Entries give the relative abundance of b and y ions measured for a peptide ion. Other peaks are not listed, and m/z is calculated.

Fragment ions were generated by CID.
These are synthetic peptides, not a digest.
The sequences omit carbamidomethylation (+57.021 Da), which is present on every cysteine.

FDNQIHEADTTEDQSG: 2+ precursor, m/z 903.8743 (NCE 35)
291.130 30 y3+
377.146 10 b3+
406.157 70 y4+
505.204 40 b4+
535.199 60 y5+
595.234 10 y11++
618.288 190 b5+
636.247 230 y6+
701.299 70 b12++
715.805 30 y13++
737.295 170 y7+
755.347 140 b6+
758.813 360 b13++
772.827 140 y14++
822.842 949 b14++
830.340 60 y15++
852.322 160 y8+
866.358 999 b15++
884.390 140 b7+
923.359 60 y9+
955.427 350 b8+
1052.401 80 y10+
1070.454 370 b9+
1171.501 460 b10+
1189.460 210 y11+
1272.549 230 b11+
1302.544 70 y12+
1401.592 480 b12+
1516.619 260 b13+

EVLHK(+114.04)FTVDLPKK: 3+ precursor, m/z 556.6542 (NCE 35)
186.634 50 y3++
229.118 410 b2+
240.134 20 b4++
243.176 50 y4++
275.208 40 y2+
300.689 50 y5++
342.202 70 b3+
350.224 190 y6++
361.203 50 b5++
372.261 370 y3+
400.747 170 y7++
434.737 100 b6++
474.282 160 y8++
479.261 170 b4+
485.345 999 y4+
534.795 639 b8++
592.309 400 b9++
595.351 270 y9++
600.372 909 y5+
648.851 140 b10++
663.880 330 y10++
697.377 40 b11++
699.440 679 y6+
720.422 400 y11++
721.399 500 b5+
761.425 360 b12++
769.956 130 y12++
800.488 300 y7+
868.468 90 b6+
947.556 20 y8+
1068.584 20 b8+
1183.611 10 b9+
1296.695 50 b10+

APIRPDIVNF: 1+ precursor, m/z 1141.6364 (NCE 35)
379.198 10 y3+
438.282 130 b4+
492.282 20 y4+
535.335 20 b5+
607.309 20 y5+
650.362 999 b6+
704.361 60 y6+
763.446 160 b7+
860.462 80 y7+
862.515 100 b8+
973.547 40 y8+
976.557 360 b9+
1070.599 30 y9+

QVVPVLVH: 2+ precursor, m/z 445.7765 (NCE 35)
156.077 50 y1+
228.134 80 b2+
255.145 50 y2+
282.679 999 y5++
327.203 80 b3+
332.213 90 y6++
368.229 110 y3+
467.298 30 y4+
564.350 809 y5+
663.419 170 y6+
735.476 20 b7+

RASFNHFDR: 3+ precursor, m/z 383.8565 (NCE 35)
145.577 20 y2++
158.092 40 b3++
175.119 360 y1+
219.111 30 y3++
228.146 30 b2+
287.640 360 y4++
288.648 100 b5++
290.146 220 y2+
315.178 70 b3+
344.662 110 y5++
357.178 599 b6++
418.196 120 y6++
430.712 80 b7++
437.214 999 y3+
462.246 250 b4+
488.225 480 b8++
497.230 150 y8++
574.273 170 y4+
576.289 619 b5+
688.316 20 y5+
713.348 40 b6+

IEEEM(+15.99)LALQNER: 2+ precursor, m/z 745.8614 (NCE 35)
243.134 50 b2+
304.162 80 y2+
372.177 80 b3+
418.204 490 y3+
495.755 20 y8++
501.219 130 b4+
546.263 859 y4+
560.277 10 y9++
624.798 170 y10++
648.255 140 b5+
659.347 999 y5+
689.319 50 y11++
730.384 789 y6+
761.339 160 b6+
832.376 509 b7+
843.468 350 y7+
945.460 539 b8+
990.504 240 y8+
1073.518 350 b9+
1119.546 170 y9+
1187.561 100 b10+
1248.589 190 y10+
1316.604 90 b11+
1377.631 10 y11+

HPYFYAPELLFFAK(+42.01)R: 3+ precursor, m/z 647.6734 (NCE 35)
345.224 190 y2+
355.703 80 y5++
412.245 40 y6++
416.262 290 y3+
468.787 20 y7++
503.227 30 b8++
545.251 30 b4+
559.769 480 b9++
563.330 529 y4+
581.835 50 y9++
616.311 999 b10++
689.845 839 b11++
708.314 10 b5+
710.398 589 y5+
763.379 380 b12++
779.351 70 b6+
798.898 340 b13++
823.482 90 y6+
853.951 20 y13++
883.951 250 b14++
936.567 10 y7+
1005.446 80 b8+
1118.531 130 b9+
1231.615 50 b10+

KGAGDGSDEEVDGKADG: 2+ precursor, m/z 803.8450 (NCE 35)
257.161 10 b3+
390.198 30 y4+
429.209 200 b5+
447.220 270 y5+
486.231 10 b6+
562.247 150 y6+
573.263 10 b7+
647.258 20 y13++
661.315 60 y7+
673.297 80 b14++
675.768 20 y14++
688.290 180 b8+
708.815 619 b15++
711.287 30 y15++
739.797 70 y16++
766.329 999 b16++
790.358 30 y8+
817.332 70 b9+
919.400 120 y9+
946.375 180 b10+
1034.427 40 y10+
1045.443 340 b11+
1121.459 20 y11+
1160.470 569 b12+
1178.481 160 y12+
1217.492 200 b13+
1345.587 50 b14+
1421.566 10 y15+
1478.588 60 y16+

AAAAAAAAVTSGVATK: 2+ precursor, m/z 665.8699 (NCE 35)
214.119 20 b3+
248.160 140 y2+
285.156 80 b4+
319.198 709 y3+
356.193 170 b5+
417.240 10 y9++
418.266 320 y4+
427.230 280 b6+
452.759 20 y10++
475.287 879 y5+
488.277 20 y11++
498.267 460 b7+
523.796 60 y12++
559.314 60 y13++
562.320 709 y6+
569.304 579 b8+
594.833 50 y14++
630.351 40 y15++
668.373 30 b9+
762.436 719 y8+
769.420 719 b10+
833.473 619 y9+
856.452 330 b11+
904.510 430 y10+
913.474 150 b12+
975.547 260 y11+
1012.542 999 b13+
1046.584 140 y12+
1083.579 390 b14+
1117.621 30 y13+
1184.627 330 b15+

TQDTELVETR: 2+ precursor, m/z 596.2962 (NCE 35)
175.119 20 y1+
230.114 280 b2+
276.167 170 y2+
345.140 140 b3+
405.209 509 y3+
446.188 80 b4+
504.278 340 y4+
545.772 60 y9++
575.231 140 b5+
617.362 310 y5+
688.315 120 b6+
746.404 160 y6+
787.383 180 b7+
847.452 250 y7+
916.426 50 b8+
962.479 999 y8+
1017.474 20 b9+

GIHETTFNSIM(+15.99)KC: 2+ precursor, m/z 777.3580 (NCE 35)
307.143 120 y2+
308.172 90 b3+
384.673 30 y6++
437.214 120 b4+
454.179 120 y3+
494.230 50 b9++
508.731 20 y8++
538.262 90 b5+
550.772 50 b10++
559.254 30 y9++
567.263 160 y4+
623.776 80 y10++
624.290 140 b11++
639.310 100 b6+
654.295 190 y5+
688.337 879 b12++
692.305 999 y11++
748.847 130 y12++
768.338 989 y6+
786.378 50 b7+
900.421 210 b8+
915.406 240 y7+
987.453 140 b9+
1016.454 180 y8+
1100.537 220 b10+
1117.502 290 y9+
1246.544 210 y10+
1247.573 310 b11+
1375.667 110 b12+
1383.603 10 y11+

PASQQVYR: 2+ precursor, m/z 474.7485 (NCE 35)
169.097 240 b2+
175.119 300 y1+
256.129 110 b3+
283.158 20 y4++
338.182 190 y2+
347.188 30 y5++
384.188 70 b4+
390.704 30 y6++
426.222 70 y7++
437.251 260 y3+
512.246 50 b5+
565.309 360 y4+
611.315 70 b6+
693.368 190 y5+
774.378 140 b7+
780.400 999 y6+
851.437 300 y7+